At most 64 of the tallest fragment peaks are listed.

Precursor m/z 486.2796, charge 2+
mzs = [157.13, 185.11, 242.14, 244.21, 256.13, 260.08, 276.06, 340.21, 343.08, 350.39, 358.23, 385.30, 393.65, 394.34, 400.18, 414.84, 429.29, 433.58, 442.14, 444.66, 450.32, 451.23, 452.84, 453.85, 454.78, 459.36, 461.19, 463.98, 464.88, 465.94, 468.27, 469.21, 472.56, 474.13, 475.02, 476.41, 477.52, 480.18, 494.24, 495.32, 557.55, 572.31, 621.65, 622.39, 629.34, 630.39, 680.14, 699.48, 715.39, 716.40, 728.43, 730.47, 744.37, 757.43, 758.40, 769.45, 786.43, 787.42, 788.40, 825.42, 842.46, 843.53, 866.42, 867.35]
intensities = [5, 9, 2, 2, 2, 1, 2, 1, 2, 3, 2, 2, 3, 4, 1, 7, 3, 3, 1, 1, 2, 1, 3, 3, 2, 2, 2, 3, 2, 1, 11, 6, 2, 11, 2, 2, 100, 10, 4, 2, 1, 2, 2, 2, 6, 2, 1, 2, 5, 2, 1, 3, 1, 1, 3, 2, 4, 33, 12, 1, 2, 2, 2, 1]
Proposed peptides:
* AIGTGLNTPK	high, 99%
Mods: none
Formula: C42H74N12O14
Theoretical neutral mass: 970.5447 Da
Backbone bonds with an ion: 3 of 9
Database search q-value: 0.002
Source protein: Aspartate ammonia-lyase (aspA, Q8XDS0)
Position in protein: 234-243
Organism: Escherichia coli
Residues whose order the peaks leave open: A1-I2, G5-K10
Peaks accounted for:
| m/z | ion |
|---|---|
| 157.13 | a(2) |
| 185.11 | b(2) |
| 394.34 | y(8)++ |
| 477.52 | parent-H2O++ |
| 629.34 | y(6) |
| 630.39 | y(6) M+1 |
| 730.47 | y(7) |
| 787.42 | y(8) |
| 788.40 | y(8) M+1 |

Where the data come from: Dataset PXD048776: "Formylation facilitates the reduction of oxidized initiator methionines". Sample species: Escherichia coli. Conditions of this sample: method: C18 nanoLC, Orbitrap Fusion Lumos, positive mode, DDA CID. The sample was digested using trypsin. Peptides were fragmented with CID. Expect fragment mass errors of up to 0.5 m/z.